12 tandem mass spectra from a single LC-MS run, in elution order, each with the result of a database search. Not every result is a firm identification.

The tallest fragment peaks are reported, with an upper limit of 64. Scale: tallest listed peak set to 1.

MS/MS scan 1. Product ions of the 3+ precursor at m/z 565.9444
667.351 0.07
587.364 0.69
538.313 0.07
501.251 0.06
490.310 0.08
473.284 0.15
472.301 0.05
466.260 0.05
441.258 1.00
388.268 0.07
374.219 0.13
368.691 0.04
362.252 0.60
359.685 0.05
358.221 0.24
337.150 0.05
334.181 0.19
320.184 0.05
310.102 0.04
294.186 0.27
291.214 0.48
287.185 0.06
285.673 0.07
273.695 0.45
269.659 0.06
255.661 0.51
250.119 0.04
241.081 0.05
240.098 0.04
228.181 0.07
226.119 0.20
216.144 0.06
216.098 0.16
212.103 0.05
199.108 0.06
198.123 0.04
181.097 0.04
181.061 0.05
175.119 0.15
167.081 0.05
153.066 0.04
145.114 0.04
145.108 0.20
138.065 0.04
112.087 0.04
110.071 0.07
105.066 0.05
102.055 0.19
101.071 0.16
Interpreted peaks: 101.071 [imm Q], 102.055 [imm E], 145.108 [cleaved tag], 198.123 [int PQ-CO], 216.098 [int SQ], 216.144 [b(1)], 226.119 [int PQ], 285.673 [y(4)-NH3++], 287.185 [b(2)], 291.214 [y(1)], 294.186 [y(4)++], 358.221 [b(3)], 362.252 [y(2)], 441.258 [b(4)-H3PO4], 472.301 [y(3)-H2O], 473.284 [y(3)-NH3], 490.310 [y(3)], 538.313 [b(5)-H3PO4], 587.364 [y(4)], 667.351 [b(6)-H3PO4]
What it could be:
- [+144.1021]-AAAT[+79.9663]PESQEPQAK[+144.1021]	almost certain, 99%
Intensity explained: 65%
Taxon: Mus musculus
Residues the ladder does not order: T4-E9

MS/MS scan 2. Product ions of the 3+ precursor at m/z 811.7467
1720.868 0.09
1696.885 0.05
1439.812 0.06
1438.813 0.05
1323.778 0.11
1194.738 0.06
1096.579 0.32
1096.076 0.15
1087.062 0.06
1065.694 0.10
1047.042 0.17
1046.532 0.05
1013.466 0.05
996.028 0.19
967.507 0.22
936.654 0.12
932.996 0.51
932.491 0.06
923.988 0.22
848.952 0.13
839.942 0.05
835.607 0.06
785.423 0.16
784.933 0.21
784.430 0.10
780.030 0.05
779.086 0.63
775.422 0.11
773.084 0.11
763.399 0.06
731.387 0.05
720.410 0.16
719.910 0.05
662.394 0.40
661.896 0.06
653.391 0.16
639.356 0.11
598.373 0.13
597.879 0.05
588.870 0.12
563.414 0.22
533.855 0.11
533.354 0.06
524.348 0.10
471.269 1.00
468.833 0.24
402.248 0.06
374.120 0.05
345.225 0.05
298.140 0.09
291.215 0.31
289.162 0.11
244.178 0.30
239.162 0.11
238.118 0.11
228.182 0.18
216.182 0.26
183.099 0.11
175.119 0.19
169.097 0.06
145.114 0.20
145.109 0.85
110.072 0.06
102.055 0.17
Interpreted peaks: 102.055 [imm E], 145.109 [cleaved tag], 169.097 [int PA], 216.182 [a(1)], 244.178 [b(1)], 291.215 [y(1)], 298.140 [int PAE], 345.225 [b(2)], 374.120 [int EED], 402.248 [b(3)], 468.833 [y(4)++], 471.269 [b(4)-H3PO4], 524.348 [y(5)-H2O++], 533.354 [y(5)++], 563.414 [y(2)], 588.870 [y(6)-H2O++], 597.879 [y(6)++], 639.356 [b(6)-H3PO4], 653.391 [y(7)-H2O++], 662.394 [y(7)++], 719.910 [y(8)++], 775.422 [y(9)-H2O++], 779.086 [precursor-H3PO4+++], 784.430 [y(9)++], 835.607 [y(3)], 839.942 [y(10)-H2O++], 848.952 [y(10)++], 923.988 [y(12)-H2O++], 932.996 [y(12)++], 936.654 [y(4)], 967.507 [y(13)-H3PO4++], 996.028 [y(14)-H3PO4++], 1046.532 [y(15)-H3PO4++], 1065.694 [y(5)], 1194.738 [y(6)], 1323.778 [y(7)], 1438.813 [y(8)], 1439.812 [y(8) isotope], 1696.885 [y(10)]
What it could be:
- [+144.1021]-VTGS[+79.9663]PAEEDEEETK[+144.1021]K[+144.1021]K[+144.1021]	almost certain, 99%
Intensity explained: 71%
Taxon: Mus musculus
Residues the ladder does not order: P5-A6

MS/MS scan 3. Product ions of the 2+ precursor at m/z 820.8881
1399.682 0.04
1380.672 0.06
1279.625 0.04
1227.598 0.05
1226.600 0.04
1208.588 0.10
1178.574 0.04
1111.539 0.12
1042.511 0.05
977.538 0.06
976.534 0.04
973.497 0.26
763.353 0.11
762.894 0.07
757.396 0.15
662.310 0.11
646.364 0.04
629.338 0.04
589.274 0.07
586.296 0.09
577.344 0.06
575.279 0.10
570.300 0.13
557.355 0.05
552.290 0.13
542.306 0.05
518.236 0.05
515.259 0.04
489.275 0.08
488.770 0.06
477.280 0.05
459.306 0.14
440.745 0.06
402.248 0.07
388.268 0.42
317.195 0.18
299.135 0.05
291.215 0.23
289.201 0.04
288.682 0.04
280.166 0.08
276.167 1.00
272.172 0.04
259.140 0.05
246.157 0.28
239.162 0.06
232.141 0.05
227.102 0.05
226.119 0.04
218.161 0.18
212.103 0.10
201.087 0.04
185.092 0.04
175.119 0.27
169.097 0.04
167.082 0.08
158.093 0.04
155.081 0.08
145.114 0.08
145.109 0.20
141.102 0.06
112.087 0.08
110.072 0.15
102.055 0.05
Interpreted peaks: 112.087 [imm R-NH3], 141.102 [int AP-CO], 145.109 [cleaved tag], 158.093 [y(1)-NH3], 167.082 [int PS-H2O], 169.097 [int AP], 175.119 [y(1)], 185.092 [int PS], 218.161 [a(1)], 246.157 [b(1)], 259.140 [y(2)-NH3], 276.167 [y(2)], 289.201 [a(2)], 317.195 [b(2)], 570.300 [b(5)-H3PO4], 575.279 [y(5)], 662.310 [y(6)], 763.353 [y(7)], 973.497 [y(9)], 1042.511 [y(10)-H3PO4], 1226.600 [y(12)-H3PO4], 1227.598 [y(12)-H3PO4 isotope]
What it could be:
- [+144.1021]-TAPSS[+79.9663]PLTSPSDTR	highly likely, 95%
Intensity explained: 50%
Taxon: Mus musculus
Residues the ladder does not order: P3-S5, P6-L7, P10-D12

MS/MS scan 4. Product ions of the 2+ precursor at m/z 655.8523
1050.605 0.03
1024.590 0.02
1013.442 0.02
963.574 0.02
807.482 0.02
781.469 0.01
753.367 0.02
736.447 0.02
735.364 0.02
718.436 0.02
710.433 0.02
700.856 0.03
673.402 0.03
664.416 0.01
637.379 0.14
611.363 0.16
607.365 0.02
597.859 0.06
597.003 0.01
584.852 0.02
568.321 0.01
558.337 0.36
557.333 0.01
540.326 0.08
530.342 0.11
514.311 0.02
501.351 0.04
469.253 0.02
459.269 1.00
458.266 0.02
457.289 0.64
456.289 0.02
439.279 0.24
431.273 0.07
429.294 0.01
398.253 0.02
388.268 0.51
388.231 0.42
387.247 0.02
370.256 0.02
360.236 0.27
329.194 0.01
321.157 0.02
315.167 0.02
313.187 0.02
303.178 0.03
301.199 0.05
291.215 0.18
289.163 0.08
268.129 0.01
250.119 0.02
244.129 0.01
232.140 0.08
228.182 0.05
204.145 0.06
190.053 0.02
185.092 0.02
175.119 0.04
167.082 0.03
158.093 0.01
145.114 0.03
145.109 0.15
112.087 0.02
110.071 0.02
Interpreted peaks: 145.109 [cleaved tag], 204.145 [a(1)], 232.140 [b(1)], 289.163 [b(2)], 291.215 [y(1)], 360.236 [a(3)], 370.256 [y(2)-H2O], 388.231 [b(3)], 388.268 [y(2)], 431.273 [a(4)], 457.289 [y(3)-H3PO4], 459.269 [b(4)], 530.342 [a(5)], 540.326 [b(5)-H2O], 558.337 [b(5)], 637.379 [b(6)-H2O], 753.367 [y(5)]
What it could be:
- [+144.1021]-SGVAVPTS[+79.9663]PK[+144.1021]	almost certain, 98%
Intensity explained: 75%
Taxon: Mus musculus
Residues the ladder does not order: P6-S8

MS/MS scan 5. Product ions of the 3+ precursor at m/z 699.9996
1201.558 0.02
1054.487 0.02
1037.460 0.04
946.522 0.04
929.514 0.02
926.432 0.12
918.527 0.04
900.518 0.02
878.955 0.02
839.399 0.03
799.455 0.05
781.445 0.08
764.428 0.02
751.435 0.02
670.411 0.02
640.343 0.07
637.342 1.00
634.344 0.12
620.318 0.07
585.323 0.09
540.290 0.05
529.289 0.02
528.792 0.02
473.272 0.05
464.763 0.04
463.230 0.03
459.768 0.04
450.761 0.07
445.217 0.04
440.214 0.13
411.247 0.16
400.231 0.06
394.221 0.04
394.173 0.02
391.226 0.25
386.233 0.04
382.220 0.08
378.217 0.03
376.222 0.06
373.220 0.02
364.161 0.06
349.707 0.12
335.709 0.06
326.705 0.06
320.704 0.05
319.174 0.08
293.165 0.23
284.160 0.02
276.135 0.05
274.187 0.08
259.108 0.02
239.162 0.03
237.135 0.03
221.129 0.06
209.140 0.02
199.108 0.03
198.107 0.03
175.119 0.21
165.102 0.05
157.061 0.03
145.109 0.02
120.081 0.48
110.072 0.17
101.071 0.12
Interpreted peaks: 101.071 [imm Q], 110.072 [imm H], 120.081 [imm F], 145.109 [cleaved tag], 175.119 [y(1)], 209.140 [int HV-CO], 237.135 [int HV], 274.187 [y(2)], 276.135 [int FQ], 293.165 [b(4)-H3PO4++], 319.174 [y(5)++], 349.707 [b(5)-H3PO4++], 364.161 [int PEH], 394.221 [y(3)-NH3], 400.231 [b(6)-H3PO4++], 411.247 [y(3)], 440.214 [b(6)-H2O++], 463.230 [int PEHV], 540.290 [y(4)], 585.323 [b(4)-H3PO4], 620.318 [y(5)-NH3], 637.342 [y(5)], 799.455 [b(6)-H3PO4], 839.399 [y(7)], 926.432 [y(8)], 946.522 [b(7)-H3PO4], 1037.460 [y(9)-NH3], 1054.487 [y(9)], 1201.558 [y(10)]
What it could be:
- [+144.1021]-RQSS[+79.9663]LTFQSSDPEHVR	more likely than not, 75%
- [+144.1021]-RQS[+79.9663]SLTFQSSDPEHVR	less likely, 25%
The fragments leave the site open.
Taxon: Mus musculus

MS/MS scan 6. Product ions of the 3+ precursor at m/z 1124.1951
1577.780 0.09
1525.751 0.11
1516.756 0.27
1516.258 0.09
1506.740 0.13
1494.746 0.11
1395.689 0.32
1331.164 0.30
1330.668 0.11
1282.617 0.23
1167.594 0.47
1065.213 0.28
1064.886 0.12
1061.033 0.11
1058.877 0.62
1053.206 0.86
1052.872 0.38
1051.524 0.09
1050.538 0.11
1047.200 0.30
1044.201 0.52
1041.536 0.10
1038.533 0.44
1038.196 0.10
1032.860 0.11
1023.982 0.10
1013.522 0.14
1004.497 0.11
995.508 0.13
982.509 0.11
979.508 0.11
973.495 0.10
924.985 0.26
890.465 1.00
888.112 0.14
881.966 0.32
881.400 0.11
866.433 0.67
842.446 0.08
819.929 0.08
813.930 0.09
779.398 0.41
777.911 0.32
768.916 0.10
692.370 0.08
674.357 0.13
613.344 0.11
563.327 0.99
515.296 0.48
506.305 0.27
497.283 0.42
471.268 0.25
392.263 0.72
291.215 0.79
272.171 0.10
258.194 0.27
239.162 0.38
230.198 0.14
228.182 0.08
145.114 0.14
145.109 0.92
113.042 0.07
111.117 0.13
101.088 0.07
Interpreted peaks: 145.109 [cleaved tag], 230.198 [a(1)], 258.194 [b(1)], 291.215 [y(1)], 392.263 [y(2)], 506.305 [y(3)], 515.296 [b(4)-H3PO4], 563.327 [y(4)], 613.344 [int PGAK[+144.1021]D], 674.357 [y(5)-H2O], 692.370 [y(5)], 768.916 [y(12)-H2O++], 777.911 [y(12)++], 779.398 [y(6)], 866.433 [y(7)], 881.966 [y(15)-NH3++], 890.465 [y(15)++], 924.985 [y(16)-H3PO4++], 979.508 [y(8)], 1167.594 [y(10)], 1282.617 [y(11)], 1330.668 [y(24)-H3PO4++], 1331.164 [y(24)-H3PO4++ isotope]
What it could be:
- [+144.1021]-LSTS[+79.9663]PATRDEAAS[+79.9663]PGAK[+144.1021]DTSLSSEGNTK[+144.1021]	more likely than not, 80%
- [+144.1021]-LST[+79.9663]SPATRDEAAS[+79.9663]PGAK[+144.1021]DTSLSSEGNTK[+144.1021]	less likely, 5%
- [+144.1021]-LSTS[+79.9663]PAT[+79.9663]RDEAASPGAK[+144.1021]DTSLSSEGNTK[+144.1021]	less likely, 5%
The fragments leave the site open.
Taxon: Mus musculus

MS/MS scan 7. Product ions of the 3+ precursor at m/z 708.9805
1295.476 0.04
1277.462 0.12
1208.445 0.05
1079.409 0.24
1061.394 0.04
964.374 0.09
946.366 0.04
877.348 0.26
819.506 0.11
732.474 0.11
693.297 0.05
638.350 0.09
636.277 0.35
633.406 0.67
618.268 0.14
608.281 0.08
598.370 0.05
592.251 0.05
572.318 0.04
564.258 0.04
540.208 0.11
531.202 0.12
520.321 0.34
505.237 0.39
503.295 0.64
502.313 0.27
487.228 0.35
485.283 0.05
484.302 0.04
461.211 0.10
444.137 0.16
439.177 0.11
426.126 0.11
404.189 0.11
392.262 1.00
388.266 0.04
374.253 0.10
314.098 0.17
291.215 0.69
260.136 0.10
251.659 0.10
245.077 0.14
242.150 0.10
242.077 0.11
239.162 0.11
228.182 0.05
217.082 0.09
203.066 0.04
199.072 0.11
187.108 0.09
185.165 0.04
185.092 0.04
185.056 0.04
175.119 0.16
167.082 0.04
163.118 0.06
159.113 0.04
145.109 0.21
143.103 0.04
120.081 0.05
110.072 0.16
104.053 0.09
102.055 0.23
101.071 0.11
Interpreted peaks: 101.071 [imm Q], 102.055 [imm E], 104.053 [imm M], 145.109 [cleaved tag], 159.113 [int SV-CO], 185.056 [int DS-H2O], 187.108 [int SV], 199.072 [int ES-H2O], 203.066 [int DS], 217.082 [int ES], 242.150 [int IQ], 245.077 [int DE], 251.659 [y(3)-H2O++], 260.136 [b(1)], 291.215 [y(1)], 374.253 [y(2)-H2O], 392.262 [y(2)], 404.189 [b(3)], 487.228 [b(4)-H2O], 502.313 [y(3)-H2O], 503.295 [y(3)-NH3], 505.237 [b(4)], 520.321 [y(3)], 608.281 [a(5)], 618.268 [b(5)-H2O], 633.406 [y(4)], 636.277 [b(5)], 693.297 [b(6)], 732.474 [y(5)], 819.506 [y(6)], 877.348 [b(8)-H3PO4], 964.374 [b(9)-H3PO4], 1079.409 [b(10)-H3PO4], 1208.445 [b(11)-H3PO4], 1295.476 [b(12)-H3PO4]
What it could be:
- [+144.1021]-DSGTMGS[+79.9663]DSDESVIQTK[+144.1021]	highly likely, 95%
Intensity explained: 76%
Taxon: Mus musculus
Residues the ladder does not order: S2-G3, S7-E11

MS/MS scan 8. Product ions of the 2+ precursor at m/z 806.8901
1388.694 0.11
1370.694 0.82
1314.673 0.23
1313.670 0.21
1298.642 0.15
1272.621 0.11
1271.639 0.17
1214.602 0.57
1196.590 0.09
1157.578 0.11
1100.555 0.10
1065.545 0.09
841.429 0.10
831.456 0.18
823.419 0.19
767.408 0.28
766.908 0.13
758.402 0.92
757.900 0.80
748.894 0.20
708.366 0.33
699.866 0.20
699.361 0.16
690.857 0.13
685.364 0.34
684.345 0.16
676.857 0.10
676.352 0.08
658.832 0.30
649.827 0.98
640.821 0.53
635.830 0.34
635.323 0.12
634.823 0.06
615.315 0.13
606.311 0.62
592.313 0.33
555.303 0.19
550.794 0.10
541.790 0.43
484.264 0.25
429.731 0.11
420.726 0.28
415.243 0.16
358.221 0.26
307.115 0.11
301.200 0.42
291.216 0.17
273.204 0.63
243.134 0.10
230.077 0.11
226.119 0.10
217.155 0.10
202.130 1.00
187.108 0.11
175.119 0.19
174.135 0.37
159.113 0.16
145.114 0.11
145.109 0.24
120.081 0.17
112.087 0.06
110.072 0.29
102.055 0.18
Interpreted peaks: 102.055 [imm E], 112.087 [imm R-NH3], 145.109 [cleaved tag], 159.113 [int SV-CO], 174.135 [a(1)], 187.108 [int SV], 202.130 [b(1)], 217.155 [y(2)], 243.134 [int LE], 273.204 [a(2)], 301.200 [b(2)], 358.221 [b(3)], 415.243 [b(4)], 420.726 [b(8)-H3PO4++], 484.264 [b(5)-H3PO4], 541.790 [b(10)-H3PO4++], 555.303 [b(6)-H3PO4], 606.311 [b(11)-H3PO4++], 649.827 [b(12)-H3PO4++], 684.345 [b(7)-H3PO4], 699.361 [b(13)-H3PO4++], 699.866 [b(13)-H3PO4++ isotope], 757.900 [precursor-H3PO4++], 758.402 [precursor-H3PO4++ isotope], 831.456 [y(7)], 1100.555 [y(10)-H3PO4], 1157.578 [y(11)-H3PO4], 1214.602 [y(12)-H3PO4], 1298.642 [b(12)-H3PO4], 1313.670 [y(13)-H3PO4], 1314.673 [y(13)-H3PO4 isotope]
What it could be:
- [+144.1021]-GVGGS[+79.9663]AERLEESVV	more likely than not, 65%
- [+144.1021]-GVGGSAERLEES[+79.9663]VV	less likely, 35%
The fragments leave the site open.
Taxon: Mus musculus

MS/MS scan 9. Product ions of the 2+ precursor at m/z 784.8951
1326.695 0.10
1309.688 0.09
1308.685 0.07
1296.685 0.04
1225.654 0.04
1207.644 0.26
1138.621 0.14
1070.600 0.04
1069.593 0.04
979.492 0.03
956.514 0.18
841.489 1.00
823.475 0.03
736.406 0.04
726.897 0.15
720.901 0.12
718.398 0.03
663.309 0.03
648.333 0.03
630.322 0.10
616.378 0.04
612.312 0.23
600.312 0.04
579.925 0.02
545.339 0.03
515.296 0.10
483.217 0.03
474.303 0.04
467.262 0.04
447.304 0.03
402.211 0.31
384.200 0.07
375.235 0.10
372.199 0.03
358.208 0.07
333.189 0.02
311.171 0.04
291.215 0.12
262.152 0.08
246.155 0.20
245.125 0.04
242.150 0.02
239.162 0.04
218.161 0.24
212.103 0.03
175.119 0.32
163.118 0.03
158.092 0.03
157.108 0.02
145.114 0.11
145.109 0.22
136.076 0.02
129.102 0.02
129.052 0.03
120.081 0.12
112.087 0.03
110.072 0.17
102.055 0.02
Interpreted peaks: 112.087 [imm R-NH3], 145.109 [cleaved tag], 157.108 [y(1)-H2O], 158.092 [y(1)-NH3], 175.119 [y(1)], 218.161 [a(1)], 242.150 [int AAV], 245.125 [y(2)-NH3], 246.155 [b(1)], 262.152 [y(2)], 311.171 [int PAAA], 333.189 [b(2)], 358.208 [y(3)-NH3], 375.235 [y(3)], 402.211 [b(3)-H3PO4], 474.303 [y(4)], 515.296 [b(4)-H3PO4], 545.339 [y(5)], 616.378 [y(6)], 630.322 [b(5)-H3PO4], 823.475 [y(9)-H2O], 841.489 [y(9)], 956.514 [y(10)], 1069.593 [y(11)], 1070.600 [y(11) isotope], 1138.621 [y(12)-H3PO4], 1225.654 [y(13)-H3PO4], 1296.685 [b(13)-H3PO4]
What it could be:
- [+144.1021]-TSS[+79.9663]LDGPAAAVLSR	almost certain, 99%
Intensity explained: 62%
Taxon: Mus musculus
Residues the ladder does not order: G6-A8

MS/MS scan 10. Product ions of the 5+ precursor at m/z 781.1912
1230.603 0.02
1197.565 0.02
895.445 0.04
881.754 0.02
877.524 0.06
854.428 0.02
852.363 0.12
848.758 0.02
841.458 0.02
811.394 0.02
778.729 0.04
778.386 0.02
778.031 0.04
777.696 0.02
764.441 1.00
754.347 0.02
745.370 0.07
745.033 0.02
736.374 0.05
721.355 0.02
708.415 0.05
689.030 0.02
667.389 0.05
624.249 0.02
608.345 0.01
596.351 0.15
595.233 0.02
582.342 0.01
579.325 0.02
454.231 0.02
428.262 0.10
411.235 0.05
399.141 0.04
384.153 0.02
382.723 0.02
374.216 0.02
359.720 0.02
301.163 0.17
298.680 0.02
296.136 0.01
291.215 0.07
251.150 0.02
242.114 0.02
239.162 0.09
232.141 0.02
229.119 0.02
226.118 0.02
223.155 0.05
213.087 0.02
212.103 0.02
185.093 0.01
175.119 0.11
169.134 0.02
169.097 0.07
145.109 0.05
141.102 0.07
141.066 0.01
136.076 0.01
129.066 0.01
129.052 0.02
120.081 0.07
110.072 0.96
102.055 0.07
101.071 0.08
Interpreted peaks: 101.071 [imm Q], 102.055 [imm E], 110.072 [imm H], 141.102 [int PA-CO], 145.109 [cleaved tag], 169.097 [int PA], 175.119 [y(1)], 185.093 [int DP-CO], 213.087 [int DP], 223.155 [int HL-CO], 226.118 [int PQ], 229.119 [int LD], 232.141 [b(1)], 251.150 [int HL], 296.136 [int SAH], 298.680 [y(6)++], 301.163 [b(2)-H3PO4], 374.216 [y(8)-NH3++], 382.723 [y(8)++], 399.141 [b(2)], 411.235 [y(4)-NH3], 428.262 [y(4)], 454.231 [int PQLD], 579.325 [y(6)-NH3], 596.351 [y(6)], 624.249 [b(4)], 667.389 [y(7)], 764.441 [y(8)], 777.696 [b(17)+++], 778.031 [b(17)+++ isotope], 852.363 [b(6)], 877.524 [y(9)], 895.445 [y(24)+++], 1197.565 [y(23)-H2O++], 1230.603 [b(19)-H3PO4++]
What it could be:
- [+144.1021]-SS[+79.9663]PQLDPLRK[+144.1021]S[+79.9663]PTM[+15.9949]EQAVQTASAHLPAPAPVGR	about even, 45%
- [+144.1021]-SS[+79.9663]PQLDPLRK[+144.1021]SPTM[+15.9949]EQAVQTAS[+79.9663]AHLPAPAPVGR	less likely, 10%
- [+144.1021]-S[+79.9663]SPQLDPLRK[+144.1021]S[+79.9663]PTM[+15.9949]EQAVQTASAHLPAPAPVGR	less likely, 10%
- [+144.1021]-SS[+79.9663]PQLDPLRK[+144.1021]SPT[+79.9663]M[+15.9949]EQAVQTASAHLPAPAPVGR	less likely, 5%
The fragments leave the site open.

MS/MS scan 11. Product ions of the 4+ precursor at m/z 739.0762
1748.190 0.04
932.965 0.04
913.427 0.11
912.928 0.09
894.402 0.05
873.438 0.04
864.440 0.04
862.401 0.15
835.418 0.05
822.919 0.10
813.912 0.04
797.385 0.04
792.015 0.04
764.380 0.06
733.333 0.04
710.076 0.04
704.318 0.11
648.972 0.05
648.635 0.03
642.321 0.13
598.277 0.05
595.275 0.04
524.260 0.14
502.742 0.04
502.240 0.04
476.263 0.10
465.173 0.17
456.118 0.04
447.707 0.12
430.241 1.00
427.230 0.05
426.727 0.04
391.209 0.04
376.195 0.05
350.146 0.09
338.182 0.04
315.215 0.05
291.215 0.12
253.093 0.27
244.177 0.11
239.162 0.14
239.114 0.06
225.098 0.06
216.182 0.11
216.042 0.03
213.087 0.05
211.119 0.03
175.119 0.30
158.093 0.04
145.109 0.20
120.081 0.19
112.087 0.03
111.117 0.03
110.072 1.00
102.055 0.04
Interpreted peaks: 102.055 [imm E], 110.072 [imm H], 112.087 [imm R-NH3], 120.081 [imm F], 145.109 [cleaved tag], 158.093 [y(1)-NH3], 175.119 [y(1)], 211.119 [int HT-CO], 213.087 [int DP], 216.042 [imm Y(ph)], 216.182 [a(1)], 225.098 [int DH-CO], 239.114 [int HT], 244.177 [b(1)], 253.093 [int DH], 315.215 [b(2)], 338.182 [y(2)], 350.146 [int PDH], 391.209 [y(5)++], 426.727 [y(6)++], 430.241 [b(3)], 447.707 [b(7)++], 465.173 [int DPDH], 476.263 [y(7)++], 524.260 [y(3)], 595.275 [b(10)++], 642.321 [b(5)], 764.380 [y(5)-NH3], 835.418 [y(6)-NH3], 862.401 [y(13)-H3PO4++], 894.402 [b(7)], 912.928 [y(14)-H3PO4++], 913.427 [y(14)-H3PO4++ isotope]
What it could be:
- [+144.1021]-VADPDHDHTGFLT[+79.9663]EY[+79.9663]VATRWYR	highly likely, 90%
Intensity explained: 80%
Residues the ladder does not order: P4-D5, H6-D7, H8-G10, F11-Y15, T18-R19

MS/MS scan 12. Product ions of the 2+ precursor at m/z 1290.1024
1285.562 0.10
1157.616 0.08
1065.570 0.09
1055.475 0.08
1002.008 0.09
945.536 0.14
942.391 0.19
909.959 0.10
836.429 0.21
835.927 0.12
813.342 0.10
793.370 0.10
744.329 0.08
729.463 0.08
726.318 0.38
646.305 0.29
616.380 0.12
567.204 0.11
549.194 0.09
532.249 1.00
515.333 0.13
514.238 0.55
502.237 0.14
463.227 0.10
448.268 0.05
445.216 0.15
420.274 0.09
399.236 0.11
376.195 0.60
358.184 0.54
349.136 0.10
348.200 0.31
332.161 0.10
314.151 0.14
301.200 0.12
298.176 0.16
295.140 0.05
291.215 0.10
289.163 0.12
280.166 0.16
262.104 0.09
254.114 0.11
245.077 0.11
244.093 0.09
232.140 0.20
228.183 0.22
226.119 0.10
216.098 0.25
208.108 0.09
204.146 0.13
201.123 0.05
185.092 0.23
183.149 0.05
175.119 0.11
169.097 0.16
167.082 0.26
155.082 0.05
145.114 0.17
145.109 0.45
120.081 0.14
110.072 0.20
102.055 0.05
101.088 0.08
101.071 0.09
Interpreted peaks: 101.071 [imm Q], 102.055 [imm E], 120.081 [imm F], 145.109 [cleaved tag], 204.146 [a(1)], 232.140 [b(1)], 244.093 [y(2)-H2O], 245.077 [y(2)-NH3], 262.104 [y(2)], 280.166 [int PSI-H2O], 289.163 [b(2)], 298.176 [int PSI], 314.151 [int FPS-H2O], 332.161 [int FPS], 348.200 [a(3)], 349.136 [y(3)], 358.184 [b(3)-H2O], 376.195 [b(3)], 445.216 [b(4)-H2O], 463.227 [b(4)], 515.333 [int ELK[+144.1021]], 532.249 [b(5)-H3PO4], 616.380 [int TELK[+144.1021]], 646.305 [y(6)], 744.329 [b(7)-H3PO4], 793.370 [y(7)], 1065.570 [y(8)]
What it could be:
- [+144.1021]-SGSSS[+79.9663]PDSEITELK[+144.1021]FPSISQD	highly likely, 90%
Intensity explained: 52%
Taxon: Mus musculus
Residues the ladder does not order: S5-L13, P16-I18, Q20-D21

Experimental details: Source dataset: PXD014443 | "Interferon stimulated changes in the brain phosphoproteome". This one is from Mus musculus. Sample details: material: primary astrocytes; extract: singly phosphorylated peptides; fraction: 2. The protease here was trypsin. The data come from Q Exactive.